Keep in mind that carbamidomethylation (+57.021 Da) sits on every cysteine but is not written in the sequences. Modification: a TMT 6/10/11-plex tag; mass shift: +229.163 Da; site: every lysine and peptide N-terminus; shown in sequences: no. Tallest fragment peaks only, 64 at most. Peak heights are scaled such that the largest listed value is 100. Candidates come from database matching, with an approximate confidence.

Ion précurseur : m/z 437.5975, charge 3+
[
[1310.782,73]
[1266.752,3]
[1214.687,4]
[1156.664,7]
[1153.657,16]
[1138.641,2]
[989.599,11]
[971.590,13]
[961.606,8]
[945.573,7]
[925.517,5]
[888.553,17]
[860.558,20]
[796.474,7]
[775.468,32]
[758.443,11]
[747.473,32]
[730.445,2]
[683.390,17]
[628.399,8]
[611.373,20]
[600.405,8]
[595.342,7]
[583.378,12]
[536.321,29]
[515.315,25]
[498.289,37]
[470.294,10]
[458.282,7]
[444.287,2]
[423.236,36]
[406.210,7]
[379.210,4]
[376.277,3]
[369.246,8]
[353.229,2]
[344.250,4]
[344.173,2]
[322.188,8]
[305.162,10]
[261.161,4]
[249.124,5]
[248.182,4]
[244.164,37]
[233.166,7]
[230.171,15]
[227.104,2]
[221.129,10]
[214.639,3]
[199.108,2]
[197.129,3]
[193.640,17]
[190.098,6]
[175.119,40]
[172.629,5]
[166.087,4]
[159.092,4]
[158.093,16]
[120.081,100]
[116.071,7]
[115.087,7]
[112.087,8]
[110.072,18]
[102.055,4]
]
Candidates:
1. REIFITFR	firm
Modified residues: only the fixed ones | Formula: C59[13C]4H100N15[15N]O14 | Bond coverage: 7 of 7 | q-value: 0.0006 | Order not shown by the fragments: none
Assigned peaks: 102.06 -> immonium E | 112.09 -> immonium R-NH3 | 120.08 -> immonium F | 158.09 -> y1-NH3 | 175.12 -> y1 | 193.64 -> b1++ | 221.13 -> int. TF-CO | 230.17 -> whole tag | 233.17 -> int. IF-CO | 249.12 -> int. TF | 261.16 -> int. IF | 305.16 -> y2-NH3 | 322.19 -> y2 | 406.21 -> y3-NH3 | 423.24 -> y3 | 498.29 -> b2-NH3 | 515.32 -> b2 | 536.32 -> y4 | 600.41 -> a3 | 611.37 -> b3-NH3 | 628.40 -> b3 | 683.39 -> y5 | 747.47 -> a4 | 758.44 -> b4-NH3 | 775.47 -> b4 | 796.47 -> y6 | 860.56 -> a5 | 888.55 -> b5 | 925.52 -> y7 | 961.61 -> a6 | 971.59 -> b6-H2O | 989.60 -> b6 | 1310.78 -> precursor

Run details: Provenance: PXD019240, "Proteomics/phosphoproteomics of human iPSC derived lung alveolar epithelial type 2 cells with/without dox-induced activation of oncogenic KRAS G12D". Species of origin: Homo sapiens. The sample: strain: iPSC line with NKX2-1 GFP and SFTPC tdTomato reporters; material: iPSC-derived alveolar epithelial type 2 cells; genotype: doxycycline-inducible KRAS G12D in AAVS1; extract: whole proteome; tmt mix: doxycycline vs vehicle. Cleavage enzyme: trypsin. The mass spectrometer was Q Exactive HF-X. Where isotope peaks gave a fragment's charge, it was converted to its singly charged m/z.